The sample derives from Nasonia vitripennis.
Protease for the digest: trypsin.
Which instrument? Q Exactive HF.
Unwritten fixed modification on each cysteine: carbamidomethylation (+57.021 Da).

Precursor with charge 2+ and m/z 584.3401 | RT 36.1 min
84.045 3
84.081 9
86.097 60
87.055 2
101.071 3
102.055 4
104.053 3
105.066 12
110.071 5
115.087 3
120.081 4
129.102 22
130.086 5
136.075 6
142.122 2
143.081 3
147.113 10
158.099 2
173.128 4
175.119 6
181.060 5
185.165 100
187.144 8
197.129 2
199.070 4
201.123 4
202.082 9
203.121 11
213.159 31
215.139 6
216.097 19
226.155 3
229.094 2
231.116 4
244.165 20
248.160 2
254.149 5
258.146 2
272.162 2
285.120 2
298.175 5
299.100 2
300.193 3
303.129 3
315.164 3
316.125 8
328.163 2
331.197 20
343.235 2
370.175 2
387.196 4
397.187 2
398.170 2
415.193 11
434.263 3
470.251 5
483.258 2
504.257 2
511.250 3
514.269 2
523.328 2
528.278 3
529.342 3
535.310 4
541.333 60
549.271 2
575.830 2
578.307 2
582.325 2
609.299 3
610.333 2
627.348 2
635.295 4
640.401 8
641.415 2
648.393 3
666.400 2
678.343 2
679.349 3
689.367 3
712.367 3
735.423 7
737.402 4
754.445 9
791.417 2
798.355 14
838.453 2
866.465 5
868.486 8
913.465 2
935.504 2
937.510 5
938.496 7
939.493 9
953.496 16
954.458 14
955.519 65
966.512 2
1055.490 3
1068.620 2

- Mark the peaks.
  y1 147.113
y2 244.165
y3 331.197
y5 541.333
y6 640.401
y7 754.445
y8 868.486
y9 955.519
b2 213.159
b3 300.193
b5 528.278
b6 627.348
y1-H2O 129.102
y1-NH3 130.086
y2-H2O 226.155
y5-H2O 523.328
y9-H2O 937.510
y9-NH3 938.496
b5-NH3 511.250
a2 185.165
precursor-NH3^2 575.830
IS-CO internal 173.128
VP internal 197.129
IS internal 201.123
SN internal 202.082
NN internal 229.094
PIS internal 298.175
ISN internal 315.164
SNN internal 316.125
NNV internal 328.163
SNNV internal 415.193
Imm-K-NH3 84.081
Imm-L/I 86.097
Imm-N 87.055

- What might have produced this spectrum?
  VISNNVPISPK
Match probability: 99%
Not ruled out: n/a